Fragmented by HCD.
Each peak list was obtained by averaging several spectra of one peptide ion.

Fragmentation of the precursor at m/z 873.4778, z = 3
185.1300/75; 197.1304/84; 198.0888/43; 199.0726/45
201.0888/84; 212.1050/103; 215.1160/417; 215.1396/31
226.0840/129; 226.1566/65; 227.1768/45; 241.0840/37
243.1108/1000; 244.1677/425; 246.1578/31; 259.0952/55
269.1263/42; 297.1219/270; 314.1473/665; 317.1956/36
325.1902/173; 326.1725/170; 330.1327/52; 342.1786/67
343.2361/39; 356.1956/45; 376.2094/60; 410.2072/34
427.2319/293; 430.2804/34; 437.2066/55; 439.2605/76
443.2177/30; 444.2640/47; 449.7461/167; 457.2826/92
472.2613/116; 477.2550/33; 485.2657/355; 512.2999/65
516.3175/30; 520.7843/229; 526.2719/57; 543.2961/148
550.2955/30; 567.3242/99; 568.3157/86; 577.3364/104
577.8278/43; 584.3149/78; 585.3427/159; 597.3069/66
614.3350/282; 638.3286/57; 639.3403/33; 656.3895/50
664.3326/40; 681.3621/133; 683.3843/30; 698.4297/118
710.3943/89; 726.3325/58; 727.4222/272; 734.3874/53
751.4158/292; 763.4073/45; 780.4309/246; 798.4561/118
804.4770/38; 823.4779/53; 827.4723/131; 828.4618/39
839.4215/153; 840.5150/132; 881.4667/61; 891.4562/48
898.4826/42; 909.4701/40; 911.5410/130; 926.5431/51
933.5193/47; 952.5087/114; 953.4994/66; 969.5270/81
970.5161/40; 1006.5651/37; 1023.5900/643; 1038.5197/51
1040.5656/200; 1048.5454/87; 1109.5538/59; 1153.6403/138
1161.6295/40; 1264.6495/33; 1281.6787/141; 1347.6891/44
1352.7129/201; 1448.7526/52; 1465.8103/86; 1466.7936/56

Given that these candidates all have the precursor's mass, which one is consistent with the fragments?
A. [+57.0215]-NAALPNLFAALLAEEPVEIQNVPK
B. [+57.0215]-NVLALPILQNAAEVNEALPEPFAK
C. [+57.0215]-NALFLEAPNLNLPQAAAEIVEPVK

A, i.e. [+57.0215]-NAALPNLFAALLAEEPVEIQNVPK. A count of matched b and y ions gives 22 for A, 0 for B and 5 for C.

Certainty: 0.99
Marked peaks: 185.1300 internal AL; 197.1304 internal PV; 201.0888 internal AE; 212.1050 internal PN; 215.1160 a2; 226.0840 b2-NH3; 226.1566 y2-H2O; 227.1768 internal LL; 241.0840 internal EE-H2O; 243.1108 b2; 244.1677 y2; 259.0952 internal EE; 297.1219 b3-NH3; 314.1473 b3; 325.1902 internal LPN; 326.1725 internal EPV; 330.1327 internal AEE; 342.1786 internal QNV; 343.2361 y3; 356.1956 internal IQN; 410.2072 b4-NH3; 427.2319 b4; 439.2605 internal PVEI; 443.2177 internal LAEE; 457.2826 y4; 472.2613 internal PNLF; 512.2999 y9++; 543.2961 internal PNLFA; 567.3242 internal PVEIQ; 568.3157 y5-NH3; 585.3427 y5; 614.3350 internal PNLFAA; 638.3286 b6; 639.3403 b6 13C; 681.3621 internal PVEIQN; 698.4297 y6; 734.3874 b7-NH3; 751.4158 b7; 827.4723 y7; 828.4618 y7 13C; 881.4667 b8-NH3; 898.4826 b8; 926.5431 y8; 952.5087 b9-NH3; 953.4994 b9-NH3 13C; 969.5270 b9; 970.5161 b9 13C; 1006.5651 y9-NH3; 1023.5900 y9; 1040.5656 b10; 1153.6403 b11; 1264.6495 y11-NH3; 1281.6787 y11; 1352.7129 y12; 1465.8103 y13; 1466.7936 b14